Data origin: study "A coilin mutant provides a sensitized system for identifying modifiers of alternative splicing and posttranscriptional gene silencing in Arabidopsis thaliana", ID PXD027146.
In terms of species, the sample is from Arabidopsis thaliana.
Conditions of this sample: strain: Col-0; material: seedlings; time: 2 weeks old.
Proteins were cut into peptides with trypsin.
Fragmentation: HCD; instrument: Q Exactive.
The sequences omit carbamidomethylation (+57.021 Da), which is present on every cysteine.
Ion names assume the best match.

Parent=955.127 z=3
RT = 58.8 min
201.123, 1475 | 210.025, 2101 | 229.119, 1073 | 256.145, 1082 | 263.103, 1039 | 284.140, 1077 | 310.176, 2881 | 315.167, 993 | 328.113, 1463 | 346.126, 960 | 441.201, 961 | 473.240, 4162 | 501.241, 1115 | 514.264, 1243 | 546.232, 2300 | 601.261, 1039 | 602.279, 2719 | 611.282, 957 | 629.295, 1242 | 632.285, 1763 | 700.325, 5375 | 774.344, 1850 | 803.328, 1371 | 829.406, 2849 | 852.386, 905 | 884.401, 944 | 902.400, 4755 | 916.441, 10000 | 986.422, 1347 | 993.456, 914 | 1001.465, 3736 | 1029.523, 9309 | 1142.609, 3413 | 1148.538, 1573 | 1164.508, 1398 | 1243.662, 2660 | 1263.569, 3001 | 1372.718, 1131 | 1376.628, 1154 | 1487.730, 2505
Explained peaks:
| m/z | ion |
|---|---|
| 201.123 | LS internal |
| 229.119 | DI internal |
| 263.103 | FD internal |
| 310.176 | y2 |
| 315.167 | KDA internal |
| 328.113 | DET-H2O internal |
| 346.126 | DET internal |
| 473.240 | y3 |
| 501.241 | b10(2+) |
| 514.264 | b6 |
| 602.279 | y4 |
| 611.282 | b7-H2O |
| 629.295 | b7 |
| 632.285 | b12(2+) |
| 700.325 | b8 |
| 829.406 | y6 |
| 852.386 | b16-H2O(2+) |
| 884.401 | b9-H2O |
| 902.400 | b9 |
| 916.441 | y7 |
| 1001.465 | b10 |
| 1029.523 | y8 |
| 1142.609 | y9 |
| 1148.538 | b11 |
| 1243.662 | y10 |
| 1263.569 | b12 |
| 1372.718 | y11 |
| 1376.628 | b13 |
| 1487.730 | y12 |
Putative IDs:
  VGGDGKDAW[Oxidation]VFDIDETLLSNIEYYK	90%
Chemical formula: C130H191N29O44 | Monoisotopic mass: 2862.3600 Da | Measured neutral mass: 2862.359 Da